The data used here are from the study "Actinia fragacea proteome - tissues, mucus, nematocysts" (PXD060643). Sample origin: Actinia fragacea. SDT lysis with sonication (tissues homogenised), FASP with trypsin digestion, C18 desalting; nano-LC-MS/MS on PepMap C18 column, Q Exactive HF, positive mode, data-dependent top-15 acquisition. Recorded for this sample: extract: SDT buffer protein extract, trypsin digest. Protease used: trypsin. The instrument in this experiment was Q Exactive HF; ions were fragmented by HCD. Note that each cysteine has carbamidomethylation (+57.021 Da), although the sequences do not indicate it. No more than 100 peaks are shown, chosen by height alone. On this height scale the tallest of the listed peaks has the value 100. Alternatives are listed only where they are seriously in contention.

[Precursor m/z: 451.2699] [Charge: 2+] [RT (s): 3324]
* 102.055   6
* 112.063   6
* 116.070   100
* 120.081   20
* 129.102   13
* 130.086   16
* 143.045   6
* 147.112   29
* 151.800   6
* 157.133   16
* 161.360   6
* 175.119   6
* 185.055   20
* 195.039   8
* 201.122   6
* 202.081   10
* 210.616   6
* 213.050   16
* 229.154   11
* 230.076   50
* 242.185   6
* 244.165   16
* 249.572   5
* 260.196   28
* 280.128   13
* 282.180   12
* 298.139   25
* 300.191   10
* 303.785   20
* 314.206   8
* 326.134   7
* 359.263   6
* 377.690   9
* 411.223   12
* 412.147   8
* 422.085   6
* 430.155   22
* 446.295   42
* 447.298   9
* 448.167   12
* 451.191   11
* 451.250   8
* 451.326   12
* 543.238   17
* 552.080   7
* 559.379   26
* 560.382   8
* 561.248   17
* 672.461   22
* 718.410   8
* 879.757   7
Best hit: DNLLSVLK [0.99]
Molecular formula: C40H72N10O13; Calculated mass: 900.5280 Da; Precursor mass error: -3.1 ppm; Intensity explained: 41%; Precursor neutral mass: 900.525 Da; Residues whose order the peaks leave open: D1-N2
Peak annotations: 147.112 y1+, 260.196 y2+, 359.263 y3+, 446.295 y4+, 559.379 y5+, 672.461 y6+, 230.076 b2+, 129.102 y1-H2O+, 130.086 y1-NH3+, 242.185 y2-H2O+, 213.050 b2-NH3+, 326.134 b3-NH3+, 202.081 a2+, 282.180 internal-LSV-H2O, 300.191 internal-LSV, 314.206 internal-LLS, 447.298 y4+ M+1, 560.382 y5+ M+1